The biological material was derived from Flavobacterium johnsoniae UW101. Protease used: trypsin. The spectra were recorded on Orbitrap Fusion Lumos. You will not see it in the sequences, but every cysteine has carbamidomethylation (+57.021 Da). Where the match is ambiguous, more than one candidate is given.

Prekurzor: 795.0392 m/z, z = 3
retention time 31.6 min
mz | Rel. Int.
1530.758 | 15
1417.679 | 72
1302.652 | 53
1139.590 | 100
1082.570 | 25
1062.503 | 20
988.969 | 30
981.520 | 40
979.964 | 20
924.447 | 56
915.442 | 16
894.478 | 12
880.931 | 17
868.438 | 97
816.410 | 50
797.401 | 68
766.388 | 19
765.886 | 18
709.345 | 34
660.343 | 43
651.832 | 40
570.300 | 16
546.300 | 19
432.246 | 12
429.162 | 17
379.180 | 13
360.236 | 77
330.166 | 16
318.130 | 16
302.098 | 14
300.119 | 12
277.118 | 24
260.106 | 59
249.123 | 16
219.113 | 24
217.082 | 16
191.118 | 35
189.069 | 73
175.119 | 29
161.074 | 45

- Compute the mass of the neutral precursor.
  Applying (m/z − 1.00728) × 3 yields 2382.096 Da.

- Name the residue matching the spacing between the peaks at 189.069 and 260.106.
  A gap of 71.037 fits alanine (A), residue mass 71.037.

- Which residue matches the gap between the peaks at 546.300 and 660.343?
  The spacing comes out at 114.043. That corresponds to asparagine (N), residue mass 114.043.

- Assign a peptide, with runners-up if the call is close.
  GMAFESETIDYGTIAHNADGKR
Conf.: 0.99
Close rivals: none in contention

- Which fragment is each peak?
  * 161.074 = a2
* 175.119 = y1
* 189.069 = b2
* 191.118 = AF-CO internal
* 217.082 = ES internal
* 219.113 = AF internal
* 249.123 = FE-CO internal
* 260.106 = b3
* 277.118 = FE internal
* 300.119 = SET-H2O internal
* 318.130 = SET internal
* 330.166 = TID internal
* 360.236 = y3
* 546.300 = y5
* 570.300 = y11^2
* 651.832 = y12^2
* 660.343 = y6
* 709.345 = y13^2
* 765.886 = y14^2
* 766.388 = y14^2 iso1
* 797.401 = y7
* 816.410 = y15^2
* 868.438 = y8
* 880.931 = y16^2
* 915.442 = y17-H2O^2
* 924.447 = y17^2
* 979.964 = y18-H2O^2
* 981.520 = y9
* 988.969 = y18^2
* 1062.503 = y19^2
* 1082.570 = y10
* 1139.590 = y11
* 1302.652 = y12
* 1417.679 = y13
* 1530.758 = y14